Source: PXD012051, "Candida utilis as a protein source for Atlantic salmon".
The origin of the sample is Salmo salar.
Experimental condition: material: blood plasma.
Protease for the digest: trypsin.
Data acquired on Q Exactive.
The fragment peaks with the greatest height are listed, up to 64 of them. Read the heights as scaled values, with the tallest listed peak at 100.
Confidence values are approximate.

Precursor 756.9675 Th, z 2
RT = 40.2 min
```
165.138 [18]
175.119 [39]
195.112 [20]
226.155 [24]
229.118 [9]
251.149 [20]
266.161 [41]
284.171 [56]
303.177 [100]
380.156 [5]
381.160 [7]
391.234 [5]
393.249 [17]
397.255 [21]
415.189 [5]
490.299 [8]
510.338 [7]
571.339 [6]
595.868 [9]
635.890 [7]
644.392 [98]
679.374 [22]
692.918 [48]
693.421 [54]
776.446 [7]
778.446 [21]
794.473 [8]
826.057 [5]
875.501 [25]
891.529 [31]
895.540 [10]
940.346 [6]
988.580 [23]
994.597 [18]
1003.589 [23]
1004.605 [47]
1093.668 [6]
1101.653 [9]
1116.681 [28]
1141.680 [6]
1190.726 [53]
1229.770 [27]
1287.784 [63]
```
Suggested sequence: KPPPVVTNAVIIHK
Estimated probability: 0.99
Modified residues: none
Theoretical neutral mass: 1511.9188 Da
Precursor mass error: +1.1 ppm
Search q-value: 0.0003
Interpreted peaks: {"y2": 284.171, "y3": 397.255, "y4": 510.338, "y7": 794.473, "y8": 895.540, "y9": 994.597, "y10": 1093.668, "y11": 1190.726, "y11++": 595.868, "y12": 1287.784, "y12++": 644.392, "y13++": 692.918, "b2": 226.155, "b10": 1003.589, "b11": 1116.681, "b12": 1229.770, "y2-H2O": 266.161, "y12-NH3++": 635.890, "int. PP": 195.112, "int. IH": 251.149, "int. PPPV": 391.234, "int. PPVV": 393.249, "int. PPPVV": 490.299, "y13++ 13C": 693.421}